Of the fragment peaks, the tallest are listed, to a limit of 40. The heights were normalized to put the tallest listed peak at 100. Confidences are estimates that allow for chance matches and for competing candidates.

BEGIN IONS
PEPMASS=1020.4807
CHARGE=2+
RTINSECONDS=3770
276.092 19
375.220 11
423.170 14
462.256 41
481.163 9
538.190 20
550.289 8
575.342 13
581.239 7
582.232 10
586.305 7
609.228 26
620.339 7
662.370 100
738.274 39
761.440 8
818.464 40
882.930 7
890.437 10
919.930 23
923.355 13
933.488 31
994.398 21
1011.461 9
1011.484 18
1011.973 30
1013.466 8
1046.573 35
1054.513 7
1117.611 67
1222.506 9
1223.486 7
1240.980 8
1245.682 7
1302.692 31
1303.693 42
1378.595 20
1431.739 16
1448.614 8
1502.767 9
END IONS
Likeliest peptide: GW[Dioxidation]FDAEGQALDGVSISDLK
Conf.: very likely, 85%
Modifications: dioxidation on W2; Molecular formula: C89H134N22O33; Monoisotopic mass: 2038.9484 Da; Share of listed intensity explained: 84%; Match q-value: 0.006; Source protein: Replication protein A 70 kDa DNA-binding subunit (RPA1, P27694); Neutral mass: 2038.947 Da
Fragment matches:
ion	m/z
y3	375.220
y4	462.256
y5	575.342
y6	662.370
y7	761.440
y8	818.464
y9	933.488
y10	1046.573
y11	1117.611
y12	1245.682
y13	1302.692
y14	1431.739
y15	1502.767
y17^2+	882.930
b3	423.170
b4	538.190
b5	609.228
b6	738.274
b8	923.355
b9	994.398
b11	1222.506
b13	1378.595
b14-NH3	1448.614
a5	581.239
precursor-H2O^2+	1011.484
precursor-NH3^2+	1011.973
y13 isotope	1303.693

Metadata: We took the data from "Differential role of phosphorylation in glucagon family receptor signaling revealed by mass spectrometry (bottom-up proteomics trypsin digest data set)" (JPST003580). Biological source: Homo sapiens. Sample conditions: strain: FreeStyle 293-F; material: cells; treatment: biotinylated GCGR antagonist; dose: 1 µM; time: 10 min. The peptides come from proteins digested with trypsin.